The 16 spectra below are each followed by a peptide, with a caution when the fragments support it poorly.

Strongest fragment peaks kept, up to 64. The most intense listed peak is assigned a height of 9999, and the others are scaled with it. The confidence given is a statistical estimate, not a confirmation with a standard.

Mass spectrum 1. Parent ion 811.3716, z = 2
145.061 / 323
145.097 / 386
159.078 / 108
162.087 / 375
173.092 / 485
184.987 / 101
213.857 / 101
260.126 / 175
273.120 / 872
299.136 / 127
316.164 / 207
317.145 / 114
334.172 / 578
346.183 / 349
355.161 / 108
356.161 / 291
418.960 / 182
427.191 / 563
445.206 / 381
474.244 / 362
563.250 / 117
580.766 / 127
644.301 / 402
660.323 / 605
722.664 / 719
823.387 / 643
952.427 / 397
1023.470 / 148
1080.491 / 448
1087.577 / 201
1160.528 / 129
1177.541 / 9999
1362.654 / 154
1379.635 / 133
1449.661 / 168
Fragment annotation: no assignments
Top hit: no reliable match
Observed mass: 1620.729 Da

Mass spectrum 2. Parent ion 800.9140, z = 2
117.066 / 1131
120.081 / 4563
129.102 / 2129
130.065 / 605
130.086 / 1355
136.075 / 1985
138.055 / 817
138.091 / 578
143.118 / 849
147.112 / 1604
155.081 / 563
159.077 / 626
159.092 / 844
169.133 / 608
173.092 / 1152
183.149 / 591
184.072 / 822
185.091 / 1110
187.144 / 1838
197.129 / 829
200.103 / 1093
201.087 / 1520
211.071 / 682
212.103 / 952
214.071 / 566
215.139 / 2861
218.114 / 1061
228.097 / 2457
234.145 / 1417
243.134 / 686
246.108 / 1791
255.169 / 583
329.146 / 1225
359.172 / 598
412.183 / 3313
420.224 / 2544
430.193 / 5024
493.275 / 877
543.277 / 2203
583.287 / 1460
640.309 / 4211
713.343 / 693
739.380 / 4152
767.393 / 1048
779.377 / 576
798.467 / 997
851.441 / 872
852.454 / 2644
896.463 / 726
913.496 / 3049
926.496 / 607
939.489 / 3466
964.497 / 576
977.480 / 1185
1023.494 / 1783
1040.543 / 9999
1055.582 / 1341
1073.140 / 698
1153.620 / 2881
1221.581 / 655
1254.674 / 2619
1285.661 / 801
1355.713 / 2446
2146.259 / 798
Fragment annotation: 147.112: y(1)+ +K; 234.145: y(2)+ +S; 420.224: y(3)+ +W; 583.287: y(4)+ +Y; 640.309: y(5)+ +G; 739.380: y(6)+ +V; 852.454: y(7)+ +I; 939.489: y(8)+ +S; 1040.543: y(9)+ +T; 1153.620: y(10)+ +I; 1254.674: y(11)+ +T; 1355.713: y(12)+ +T; 246.108: b(2)+ +(cam)-ST; 129.102: y(1)-H2O+; 130.086: y(1)-NH3+; 228.097: b(2)-H2O+; 329.146: b(3)-H2O+; 430.193: b(4)-H2O+; 543.277: b(5)-H2O+; 117.066: a(1)+; 218.114: a(2)+; 187.144: TI-CO internal; 197.129: TI-H2O internal; 215.139: TI internal; 136.075: imm. Y; 159.092: imm. W
Top hit: (cam)-STTTITSIVGYWSK (prob. 70%)
Observed mass: 1599.813 Da

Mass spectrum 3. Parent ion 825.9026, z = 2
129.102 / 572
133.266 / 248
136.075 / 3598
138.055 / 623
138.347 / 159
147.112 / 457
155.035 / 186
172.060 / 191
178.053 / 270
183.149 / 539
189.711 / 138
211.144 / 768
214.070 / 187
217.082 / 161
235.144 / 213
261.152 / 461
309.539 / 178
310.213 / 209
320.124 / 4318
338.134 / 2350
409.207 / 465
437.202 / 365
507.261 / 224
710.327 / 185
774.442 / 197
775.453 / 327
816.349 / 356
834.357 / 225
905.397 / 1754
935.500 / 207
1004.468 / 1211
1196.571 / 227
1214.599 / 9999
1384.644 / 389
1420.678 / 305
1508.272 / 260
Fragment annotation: 147.112: y(1)+ +K; 261.152: y(2)+ +N; 834.357: y(7)+; 905.397: y(8)+ +A; 1004.468: y(9)+ +V; 1214.599: y(11)+ +PL; 338.134: b(3)+ +SSY; 437.202: b(4)+ +V; 129.102: y(1)-H2O+; 816.349: y(7)-H2O+; 320.124: b(3)-H2O+; 409.207: a(4)+; 183.149: PL-CO internal; 211.144: PL internal; 310.213: VPL internal; 136.075: imm. Y
Top hit: SSYVPLVAND(cam)SAENK (prob. 35%); alternatively SSYVPLVANDSAE(cam)NK (prob. 35%)
Too few site-determining ions to place the modification firmly.
Observed mass: 1649.791 Da

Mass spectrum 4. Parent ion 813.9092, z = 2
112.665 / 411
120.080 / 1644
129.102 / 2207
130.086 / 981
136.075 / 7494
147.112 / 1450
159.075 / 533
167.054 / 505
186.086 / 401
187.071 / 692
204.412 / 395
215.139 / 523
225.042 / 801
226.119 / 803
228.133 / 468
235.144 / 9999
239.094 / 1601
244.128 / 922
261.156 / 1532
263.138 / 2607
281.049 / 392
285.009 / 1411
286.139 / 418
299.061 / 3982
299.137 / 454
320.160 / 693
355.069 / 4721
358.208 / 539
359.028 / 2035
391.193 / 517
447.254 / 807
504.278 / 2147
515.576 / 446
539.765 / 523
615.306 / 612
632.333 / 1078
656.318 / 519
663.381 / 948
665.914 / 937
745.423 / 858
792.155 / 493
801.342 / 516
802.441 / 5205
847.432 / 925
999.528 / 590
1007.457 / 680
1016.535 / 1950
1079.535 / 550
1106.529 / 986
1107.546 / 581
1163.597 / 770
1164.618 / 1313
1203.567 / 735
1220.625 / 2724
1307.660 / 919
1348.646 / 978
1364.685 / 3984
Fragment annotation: 147.112: y(1)+ +K; 261.156: y(2)+ +N; 447.254: y(4)+ +SV; 504.278: y(5)+ +G; 632.333: y(6)+ +Q; 745.423: y(7)+ +L; 802.441: y(8)+ +G; 1016.535: y(10)+ +S(fo)V; 1163.597: y(11)+ +F; 1220.625: y(12)+ +G; 1307.660: y(13)+ +S; 1364.685: y(14)+ +G; 263.138: b(2)+ +YV; 320.160: b(3)+ +G; 129.102: y(1)-H2O+; 130.086: y(1)-NH3+; 244.128: y(2)-NH3+; 615.306: y(6)-NH3+; 1348.646: b(14)-H2O+; 235.144: a(2)+; 186.086: QG internal; 120.080: imm. F; 136.075: imm. Y
Top hit: YVGSGFS(fo)VGLQGSVNK (prob. 90%)
Mods: formylation on S7
Elemental formula: C72H111N19O24
Mass error: -0.7 ppm
Observed mass: 1625.804 Da
Order not shown by the fragments: Y1-V2, S7-V8, S13-V14

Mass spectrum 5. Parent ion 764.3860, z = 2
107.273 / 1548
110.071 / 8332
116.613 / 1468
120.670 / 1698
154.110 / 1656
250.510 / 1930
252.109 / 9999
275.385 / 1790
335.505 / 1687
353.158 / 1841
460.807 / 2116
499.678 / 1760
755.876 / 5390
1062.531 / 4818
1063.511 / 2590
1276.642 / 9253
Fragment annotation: 1062.531: y(10)+; 1276.642: y(12)+ +TI; 252.109: b(2)+ +HN; 353.158: b(3)+ +T; 755.876: precursor-NH3++; 110.071: imm. H
Top hit: HNTININPAYAGSR (prob. 50%)
Observed mass: 1526.757 Da

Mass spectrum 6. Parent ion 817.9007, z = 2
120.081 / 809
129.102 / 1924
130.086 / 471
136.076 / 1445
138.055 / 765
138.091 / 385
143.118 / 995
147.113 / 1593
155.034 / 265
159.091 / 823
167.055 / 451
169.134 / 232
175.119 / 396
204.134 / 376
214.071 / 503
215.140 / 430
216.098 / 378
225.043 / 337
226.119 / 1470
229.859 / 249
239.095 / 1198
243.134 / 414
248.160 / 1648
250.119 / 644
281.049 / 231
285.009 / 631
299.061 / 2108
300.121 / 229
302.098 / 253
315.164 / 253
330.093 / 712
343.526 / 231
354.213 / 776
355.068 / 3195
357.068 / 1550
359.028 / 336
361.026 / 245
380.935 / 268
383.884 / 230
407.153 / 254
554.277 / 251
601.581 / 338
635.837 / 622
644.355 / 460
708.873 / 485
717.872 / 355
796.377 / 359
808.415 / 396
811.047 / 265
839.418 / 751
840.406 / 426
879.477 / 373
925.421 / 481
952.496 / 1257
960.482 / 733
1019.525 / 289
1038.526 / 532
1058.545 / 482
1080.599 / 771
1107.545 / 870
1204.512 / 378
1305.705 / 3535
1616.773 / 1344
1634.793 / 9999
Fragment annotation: 147.113: y(1)+ +K; 248.160: y(2)+ +T; 839.418: y(7)+; 952.496: y(8)+ +I; 1080.599: y(9)+ +K; 1305.705: y(11)+ +PQ; 717.872: y(12)++ +E; 330.093: b(3)+ +(fo)-GDE; 796.377: b(7)+; 925.421: b(8)+ +E; 129.102: y(1)-H2O+; 130.086: y(1)-NH3+; 644.355: y(11)-H2O++; 708.873: y(12)-H2O++; 302.098: a(3)+; 1634.793: precursor+; 354.213: PQK internal; 136.076: imm. Y
Top hit: (fo)-GDEPQKIEYDALTK (prob. 85%)
Mods: formylation on the N-terminus
Elemental formula: C71H111N17O27
Mass error: +2.0 ppm
From protein: Peptidase family M28 (SAMN05444388_102191, A0A1M5IP66)
Observed mass: 1633.787 Da
Order not shown by the fragments: G1-D2, P4-Q5, Y9-L12

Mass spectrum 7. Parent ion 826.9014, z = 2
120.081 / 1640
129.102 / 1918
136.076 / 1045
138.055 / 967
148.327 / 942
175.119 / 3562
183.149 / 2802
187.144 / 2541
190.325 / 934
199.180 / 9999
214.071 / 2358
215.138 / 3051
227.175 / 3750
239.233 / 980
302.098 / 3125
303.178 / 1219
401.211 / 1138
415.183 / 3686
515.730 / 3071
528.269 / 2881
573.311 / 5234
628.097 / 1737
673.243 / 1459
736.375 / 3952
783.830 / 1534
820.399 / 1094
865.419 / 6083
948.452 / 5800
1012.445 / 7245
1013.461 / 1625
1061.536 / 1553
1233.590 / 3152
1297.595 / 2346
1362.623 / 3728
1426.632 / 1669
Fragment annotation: 175.119: y(1)+ +R; 303.178: y(2)+ +Q; 573.311: y(5)+ +GNV; 736.375: y(6)+ +Y; 865.419: y(7)+ +E; 1012.445: y(8)+ +M(ox); 1297.595: y(10)+ +D(cam)I; 1426.632: y(11)+ +E; 227.175: b(2)+ +II; 528.269: b(4)+ +ED(cam); 948.452: y(8)-CH4SO+; 1061.536: y(9)-CH4SO+; 1233.590: y(10)-CH4SO+; 1362.623: y(11)-CH4SO+; 199.180: a(2)+; 302.098: ED(cam) internal; 415.183: IED(cam) internal; 136.076: imm. Y
Top hit: IIED(cam)IM(ox)EYGNVQR (prob. 70%)
Observed mass: 1651.788 Da

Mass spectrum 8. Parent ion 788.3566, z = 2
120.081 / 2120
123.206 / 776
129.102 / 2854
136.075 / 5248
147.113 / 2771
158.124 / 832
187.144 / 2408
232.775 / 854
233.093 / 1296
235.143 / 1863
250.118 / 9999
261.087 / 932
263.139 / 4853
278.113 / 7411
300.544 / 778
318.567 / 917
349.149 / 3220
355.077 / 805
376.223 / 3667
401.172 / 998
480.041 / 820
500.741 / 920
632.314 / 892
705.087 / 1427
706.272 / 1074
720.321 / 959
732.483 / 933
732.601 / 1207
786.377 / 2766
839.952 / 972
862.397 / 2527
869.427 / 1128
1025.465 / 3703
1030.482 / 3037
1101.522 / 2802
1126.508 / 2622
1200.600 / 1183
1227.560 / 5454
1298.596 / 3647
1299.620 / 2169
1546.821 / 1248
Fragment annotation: no assignments
Top hit: none found
Observed mass: 1574.699 Da

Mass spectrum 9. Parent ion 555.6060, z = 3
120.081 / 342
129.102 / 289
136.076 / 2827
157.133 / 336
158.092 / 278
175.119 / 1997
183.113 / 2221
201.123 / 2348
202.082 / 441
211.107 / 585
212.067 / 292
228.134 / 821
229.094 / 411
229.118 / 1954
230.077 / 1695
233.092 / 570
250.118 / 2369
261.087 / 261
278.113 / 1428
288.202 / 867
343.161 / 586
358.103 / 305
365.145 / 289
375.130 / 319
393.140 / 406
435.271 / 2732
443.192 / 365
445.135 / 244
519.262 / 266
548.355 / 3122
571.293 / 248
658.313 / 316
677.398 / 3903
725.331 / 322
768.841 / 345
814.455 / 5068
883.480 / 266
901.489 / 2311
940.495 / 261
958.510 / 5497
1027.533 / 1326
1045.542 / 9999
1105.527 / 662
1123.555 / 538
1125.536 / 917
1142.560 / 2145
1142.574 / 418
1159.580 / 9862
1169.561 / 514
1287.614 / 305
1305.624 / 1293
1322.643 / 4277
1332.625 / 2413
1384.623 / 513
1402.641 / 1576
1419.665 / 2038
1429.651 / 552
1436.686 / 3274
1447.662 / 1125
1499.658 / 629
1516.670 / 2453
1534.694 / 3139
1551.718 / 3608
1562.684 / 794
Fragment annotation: 175.119: y(1)+ +R; 288.202: y(2)+ +L; 435.271: y(3)+ +F; 548.355: y(4)+ +I; 677.398: y(5)+ +E; 814.455: y(6)+ +H; 901.489: y(7)+ +S; 958.510: y(8)+ +G; 1045.542: y(9)+ +S; 1159.580: y(10)+ +N; 1322.643: y(11)+ +Y; 1551.718: y(13)+ +NN(deam); 228.134: b(2)+ +LN; 343.161: b(3)+ +N(deam); 158.092: y(1)-NH3+; 883.480: y(7)-H2O+; 940.495: y(8)-H2O+; 1027.533: y(9)-H2O+; 1142.560: y(10)-NH3+; 571.293: y(10)-H2O++; 1305.624: y(11)-NH3+; 1419.665: y(12)-H2O+; 1534.694: y(13)-NH3+; 211.107: b(2)-NH3+; 202.082: NS internal; 230.077: NN(deam) internal; 250.118: YN-CO internal; 278.113: YN internal; 365.145: YNS internal; 393.140: NN(deam)Y internal; 120.081: imm. F; 136.076: imm. Y
Top hit: LNN(deam)YNSGSHEIFLR (prob. 55%); alternatively LN(deam)NYNSGSHEIFLR (prob. 45%)
Too few site-determining ions to place the modification firmly.
Observed mass: 1663.796 Da

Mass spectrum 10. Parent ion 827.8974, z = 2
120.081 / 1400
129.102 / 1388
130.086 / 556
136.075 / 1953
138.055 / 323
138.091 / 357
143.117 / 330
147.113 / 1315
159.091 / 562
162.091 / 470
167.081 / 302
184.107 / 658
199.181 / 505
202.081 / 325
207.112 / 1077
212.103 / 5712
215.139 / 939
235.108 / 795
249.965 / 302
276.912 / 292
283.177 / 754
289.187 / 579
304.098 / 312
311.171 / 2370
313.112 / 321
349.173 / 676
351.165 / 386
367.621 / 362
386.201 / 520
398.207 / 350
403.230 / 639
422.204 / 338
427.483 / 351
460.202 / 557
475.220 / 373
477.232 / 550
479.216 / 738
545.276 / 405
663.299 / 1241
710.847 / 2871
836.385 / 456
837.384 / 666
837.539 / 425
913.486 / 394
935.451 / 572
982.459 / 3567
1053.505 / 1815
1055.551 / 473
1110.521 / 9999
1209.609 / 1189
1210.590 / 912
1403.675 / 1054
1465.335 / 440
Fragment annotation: 147.113: y(1)+ +K; 349.173: y(3)+ +SD; 477.232: y(4)+ +Q; 982.459: y(8)+; 1053.505: y(9)+ +A; 1110.521: y(10)+ +G; 710.847: y(13)++ +PNV; 235.108: b(2)+ +FS; 545.276: b(5)+ +PNV; 129.102: y(1)-H2O+; 130.086: y(1)-NH3+; 460.202: y(4)-NH3+; 1403.675: y(13)-NH3+; 207.112: a(2)+; 184.107: PN-CO internal; 212.103: PN internal; 311.171: PNV internal; 398.207: SPNV internal; 120.081: imm. F; 136.075: imm. Y; 159.091: imm. W
Top hit: FSPNVGAGVYWQSDK (prob. 75%)
Observed mass: 1653.780 Da

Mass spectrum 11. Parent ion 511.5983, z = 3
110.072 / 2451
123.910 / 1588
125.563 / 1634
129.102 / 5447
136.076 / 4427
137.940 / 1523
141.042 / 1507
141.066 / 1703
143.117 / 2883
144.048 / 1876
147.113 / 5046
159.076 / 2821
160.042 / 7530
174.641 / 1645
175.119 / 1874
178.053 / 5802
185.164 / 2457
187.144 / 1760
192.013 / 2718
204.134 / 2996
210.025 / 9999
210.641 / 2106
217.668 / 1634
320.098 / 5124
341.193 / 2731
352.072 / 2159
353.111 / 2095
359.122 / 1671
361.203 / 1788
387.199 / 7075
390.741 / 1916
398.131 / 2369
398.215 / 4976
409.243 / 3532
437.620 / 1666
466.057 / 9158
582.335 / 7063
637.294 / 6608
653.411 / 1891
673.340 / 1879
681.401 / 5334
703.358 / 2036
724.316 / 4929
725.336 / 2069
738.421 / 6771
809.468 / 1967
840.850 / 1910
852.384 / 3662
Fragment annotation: 175.119: y(1)+ +R; 387.199: y(3)+ +PS(fo); 637.294: y(5)+ +SY; 724.316: y(6)+ +S; 852.384: y(8)+ +GA; 582.335: b(6)+; 681.401: b(7)+ +V; 738.421: b(8)+ +G; 809.468: b(9)+ +A; 210.641: b(4)-H2O++; 361.203: b(8)-NH3++; 653.411: a(7)+; 136.076: imm. Y
Top hit: LRAPGSVGASSYPS(fo)R (prob. 85%)
Mods: formylation on S14
Elemental formula: C65H105N21O22
Mass error: -0.8 ppm
From protein: Large ribosomal subunit protein uL3 (rplC, A5FMY1)
Observed mass: 1531.773 Da
Order not shown by the fragments: L1-S6, S11-Y12, P13-S14

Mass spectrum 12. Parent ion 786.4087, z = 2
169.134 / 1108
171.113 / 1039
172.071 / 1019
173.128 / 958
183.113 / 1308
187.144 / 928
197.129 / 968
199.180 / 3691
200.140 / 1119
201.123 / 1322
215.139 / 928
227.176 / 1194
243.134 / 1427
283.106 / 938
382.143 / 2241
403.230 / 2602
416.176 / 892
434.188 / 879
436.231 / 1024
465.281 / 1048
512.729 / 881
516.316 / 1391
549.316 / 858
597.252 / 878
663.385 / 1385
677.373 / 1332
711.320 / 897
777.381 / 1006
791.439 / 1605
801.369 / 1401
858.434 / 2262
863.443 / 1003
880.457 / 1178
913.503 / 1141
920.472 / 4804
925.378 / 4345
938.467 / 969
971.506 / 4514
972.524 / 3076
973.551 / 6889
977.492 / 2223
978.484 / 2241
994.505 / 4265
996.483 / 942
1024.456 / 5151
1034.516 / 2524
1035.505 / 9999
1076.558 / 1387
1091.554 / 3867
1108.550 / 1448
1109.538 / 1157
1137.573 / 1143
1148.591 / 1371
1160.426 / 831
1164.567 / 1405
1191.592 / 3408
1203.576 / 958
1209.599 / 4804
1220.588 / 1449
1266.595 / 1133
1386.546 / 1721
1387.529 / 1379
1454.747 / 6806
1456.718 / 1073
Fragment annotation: 913.503: y(8)+; 1076.558: y(9)+ +Y
Top hit: FKYGYGEPAE(cam)IIK (prob. 15%); alternatively FKYGYGE(cam)PAEIIK (prob. 15%)
Too few site-determining ions to place the modification firmly.
Observed mass: 1570.803 Da

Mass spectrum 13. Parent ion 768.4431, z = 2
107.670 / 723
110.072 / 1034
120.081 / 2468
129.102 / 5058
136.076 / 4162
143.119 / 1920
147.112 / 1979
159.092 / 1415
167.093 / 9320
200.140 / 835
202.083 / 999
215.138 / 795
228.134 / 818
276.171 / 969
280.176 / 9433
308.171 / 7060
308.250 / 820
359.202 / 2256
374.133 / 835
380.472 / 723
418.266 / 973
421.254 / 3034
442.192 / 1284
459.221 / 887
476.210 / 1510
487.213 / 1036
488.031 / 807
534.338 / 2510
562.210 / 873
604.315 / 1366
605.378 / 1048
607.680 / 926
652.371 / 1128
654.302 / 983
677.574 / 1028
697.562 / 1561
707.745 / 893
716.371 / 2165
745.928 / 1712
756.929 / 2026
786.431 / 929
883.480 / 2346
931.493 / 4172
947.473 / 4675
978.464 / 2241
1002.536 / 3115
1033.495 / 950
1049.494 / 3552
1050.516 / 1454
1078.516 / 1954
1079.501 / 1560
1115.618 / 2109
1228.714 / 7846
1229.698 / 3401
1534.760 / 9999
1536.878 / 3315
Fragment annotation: 147.112: y(1)+ +K; 418.266: y(4)+ +SAL; 931.493: y(9)+; 1002.536: y(10)+ +A; 1115.618: y(11)+ +I; 1228.714: y(12)+ +L; 308.171: b(2)+ +H(cam)I; 421.254: b(3)+ +L; 534.338: b(4)+ +I; 605.378: b(5)+ +A; 129.102: y(1)-H2O+; 716.371: y(7)-NH3+; 167.093: a(1)+; 280.176: a(2)+; 110.072: imm. H
Top hit: H(cam)ILIAPTVSESALK (prob. 30%); alternatively (cam)-HILIAPTVSESALK (prob. 10%)
Too few site-determining ions to place the modification firmly.
Observed mass: 1534.872 Da

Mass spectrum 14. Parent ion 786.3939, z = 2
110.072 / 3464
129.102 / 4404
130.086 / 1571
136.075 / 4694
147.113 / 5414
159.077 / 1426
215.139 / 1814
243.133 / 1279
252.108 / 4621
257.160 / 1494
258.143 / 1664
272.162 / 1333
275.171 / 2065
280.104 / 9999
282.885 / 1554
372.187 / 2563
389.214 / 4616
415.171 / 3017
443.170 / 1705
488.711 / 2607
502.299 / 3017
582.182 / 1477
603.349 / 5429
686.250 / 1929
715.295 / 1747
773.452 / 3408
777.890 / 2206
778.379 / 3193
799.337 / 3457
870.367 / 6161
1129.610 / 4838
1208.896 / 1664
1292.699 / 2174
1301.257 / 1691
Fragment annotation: 147.113: y(1)+ +K; 275.171: y(2)+ +Q; 389.214: y(3)+ +N; 502.299: y(4)+ +L; 603.349: y(5)+ +T; 773.452: y(7)+ +AV; 1129.610: y(10)+ +NEL; 1292.699: y(11)+ +Y; 280.104: b(2)+ +(fo)-NH; 443.170: b(3)+ +Y; 686.250: b(5)+ +NE; 799.337: b(6)+ +L; 870.367: b(7)+ +A; 129.102: y(1)-H2O+; 130.086: y(1)-NH3+; 257.160: y(2)-H2O+; 258.143: y(2)-NH3+; 372.187: y(3)-NH3+; 252.108: a(2)+; 415.171: a(3)+; 777.890: precursor-NH3++; 215.139: TL internal; 243.133: EL internal; 272.162: AVT internal; 110.072: imm. H; 136.075: imm. Y
Top hit: (fo)-NHYNELAVTLNQK (prob. 85%)
Mods: formylation on the N-terminus
Elemental formula: C68H106N20O23
Mass error: -0.5 ppm
Observed mass: 1570.773 Da
Order not shown by the fragments: N1-H2, N4-E5

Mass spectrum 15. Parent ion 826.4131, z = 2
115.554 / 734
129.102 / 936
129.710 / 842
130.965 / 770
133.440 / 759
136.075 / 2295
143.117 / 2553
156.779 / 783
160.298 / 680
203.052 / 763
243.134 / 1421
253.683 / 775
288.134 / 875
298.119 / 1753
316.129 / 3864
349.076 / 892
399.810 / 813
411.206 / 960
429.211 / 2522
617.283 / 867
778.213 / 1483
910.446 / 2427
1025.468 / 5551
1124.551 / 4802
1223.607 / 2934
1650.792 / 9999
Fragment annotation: 910.446: y(8)+; 1025.468: y(9)+ +D; 1124.551: y(10)+ +V; 1223.607: y(11)+ +V; 316.129: b(2)+ +EW; 429.211: b(3)+ +I; 298.119: b(2)-H2O+; 411.206: b(3)-H2O+; 288.134: a(2)+
Top hit: EWIVVDAEGH(cam)NLGR (prob. 20%); alternatively EWIVVDAE(cam)GHNLGR (prob. 15%)
Too few site-determining ions to place the modification firmly.
Observed mass: 1650.812 Da

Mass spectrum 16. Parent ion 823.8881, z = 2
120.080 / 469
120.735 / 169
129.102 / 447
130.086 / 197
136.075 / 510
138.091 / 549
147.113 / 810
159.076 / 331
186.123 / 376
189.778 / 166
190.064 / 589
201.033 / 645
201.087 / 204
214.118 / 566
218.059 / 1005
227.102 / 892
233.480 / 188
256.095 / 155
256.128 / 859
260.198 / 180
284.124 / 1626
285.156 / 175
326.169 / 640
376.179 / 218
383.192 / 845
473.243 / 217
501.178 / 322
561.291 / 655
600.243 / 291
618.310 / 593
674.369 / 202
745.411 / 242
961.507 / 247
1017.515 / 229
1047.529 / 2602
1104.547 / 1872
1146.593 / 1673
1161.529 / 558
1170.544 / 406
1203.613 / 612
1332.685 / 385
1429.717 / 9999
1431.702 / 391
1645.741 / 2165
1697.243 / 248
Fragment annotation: 147.113: y(1)+ +K; 1017.515: y(9)+; 1429.717: y(13)+; 218.059: b(2)+ +GC(cam); 129.102: y(1)-H2O+; 130.086: y(1)-NH3+; 190.064: a(2)+
Top hit: GC(cam)PSLDAD(cam)KDGVLDK (prob. 10%); alternatively GC(cam)PSLDADKD(cam)GVLDK (prob. 10%); alternatively GC(cam)PSLDADKDGVLD(cam)K (prob. 10%)
Too few site-determining ions to place the modification firmly.
Observed mass: 1645.762 Da

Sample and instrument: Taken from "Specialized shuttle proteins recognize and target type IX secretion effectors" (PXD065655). organism=Flavobacterium johnsoniae. The study asks which PorP/SprF-like shuttle proteins recognize Type B C-terminal domains (CTDs) of type IX secretion substrates in Flavobacterium johnsoniae. Strains producing sfGFP fused to various CTDs, or periplasmic sfGFP as a control, were cross-linked and anti-GFP pull-downs were analysed by label-free quantitative proteomics, with three biological replicates each injected three times. Cells cross-linked with DSSO, lysed in DDM, anti-GFP agarose pull-down, short SDS-PAGE stacking, in-gel trypsin digest; nanoLC C18 50 cm, Q Exactive Plus, data-dependent top-10 HCD, label-free quantification. Digestion: trypsin. Note that the instrument was Q Exactive Plus. Fragment m/z values are singly charged equivalents where a charge could be assigned, and as recorded otherwise.